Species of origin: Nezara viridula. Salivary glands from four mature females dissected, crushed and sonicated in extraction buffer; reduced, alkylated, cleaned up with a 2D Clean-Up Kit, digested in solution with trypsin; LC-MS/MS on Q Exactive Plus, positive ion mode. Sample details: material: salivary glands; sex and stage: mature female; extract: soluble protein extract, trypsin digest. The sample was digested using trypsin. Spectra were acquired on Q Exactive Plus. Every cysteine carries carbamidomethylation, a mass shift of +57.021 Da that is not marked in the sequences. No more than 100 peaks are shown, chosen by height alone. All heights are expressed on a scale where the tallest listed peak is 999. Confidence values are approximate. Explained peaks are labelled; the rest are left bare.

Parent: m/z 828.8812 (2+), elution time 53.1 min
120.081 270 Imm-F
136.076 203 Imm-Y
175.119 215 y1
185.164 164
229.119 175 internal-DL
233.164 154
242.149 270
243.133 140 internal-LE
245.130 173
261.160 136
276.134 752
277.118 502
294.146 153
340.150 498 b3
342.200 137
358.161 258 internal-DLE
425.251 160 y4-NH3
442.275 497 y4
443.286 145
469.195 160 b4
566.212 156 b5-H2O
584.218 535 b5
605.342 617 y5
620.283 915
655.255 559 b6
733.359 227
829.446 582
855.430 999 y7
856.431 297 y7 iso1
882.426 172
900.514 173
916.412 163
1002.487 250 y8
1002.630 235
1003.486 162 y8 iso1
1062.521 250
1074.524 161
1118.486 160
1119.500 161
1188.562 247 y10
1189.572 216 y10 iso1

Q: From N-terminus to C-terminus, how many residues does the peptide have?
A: 14 amino acid residues.

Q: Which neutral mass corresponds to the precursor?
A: Multiplying (m/z − 1.00728) by 2 gives a neutral mass of 1655.748 Da.

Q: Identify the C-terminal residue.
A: R (arginine).

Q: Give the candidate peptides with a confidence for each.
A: {"[Gln->pyro-Glu]-QDLEDAFSYYGPIR": "confident, 99%"}

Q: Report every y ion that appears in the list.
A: y1, y4, y5, y7, y8 and y10.

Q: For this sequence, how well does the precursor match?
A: Calculated m/z 828.8807 implies an error of +0.7 ppm.